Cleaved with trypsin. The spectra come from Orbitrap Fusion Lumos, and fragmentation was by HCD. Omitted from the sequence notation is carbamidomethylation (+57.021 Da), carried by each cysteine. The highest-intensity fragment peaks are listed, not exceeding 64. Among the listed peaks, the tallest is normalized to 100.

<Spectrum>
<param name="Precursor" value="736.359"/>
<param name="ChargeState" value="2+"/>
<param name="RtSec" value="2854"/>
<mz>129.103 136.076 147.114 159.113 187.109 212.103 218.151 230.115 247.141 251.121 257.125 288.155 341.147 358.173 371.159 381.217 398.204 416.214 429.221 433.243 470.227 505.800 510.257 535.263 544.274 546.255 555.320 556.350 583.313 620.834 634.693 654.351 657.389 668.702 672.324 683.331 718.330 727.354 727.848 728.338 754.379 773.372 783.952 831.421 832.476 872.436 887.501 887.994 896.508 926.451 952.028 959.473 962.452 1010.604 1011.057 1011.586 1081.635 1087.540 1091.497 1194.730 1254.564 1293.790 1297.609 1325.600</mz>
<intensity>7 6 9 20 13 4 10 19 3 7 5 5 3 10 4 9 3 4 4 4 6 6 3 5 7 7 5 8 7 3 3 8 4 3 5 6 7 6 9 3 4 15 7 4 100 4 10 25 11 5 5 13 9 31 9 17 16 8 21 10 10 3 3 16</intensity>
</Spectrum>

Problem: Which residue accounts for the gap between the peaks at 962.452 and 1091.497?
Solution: Here the gap is 129.045, a match for glutamate (E) with its residue mass of 129.043.

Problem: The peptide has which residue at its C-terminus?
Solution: Lysine, i.e. K.

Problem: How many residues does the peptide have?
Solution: A total of 12 residues.

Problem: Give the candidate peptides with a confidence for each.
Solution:
1. FQGRNDLMEYAK: 99%

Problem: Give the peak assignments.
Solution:
ion	m/z
y(1) +K	147.11
y(2) +A	218.15
y(3) +Y	381.22
y(4) +E	510.26
y(6) +LM	754.38
b(6)	718.33
b(7) +L	831.42
b(7)(2+)	416.21
b(8) +M	962.45
b(9) +E	1091.50
b(9)(2+)	546.26
b(10) +Y	1254.56
b(11) +A	1325.60
y(1)-18	129.10
a(11)	1297.61
p-18(2+)	727.35
p-17(2+)	727.85
imm Y	136.08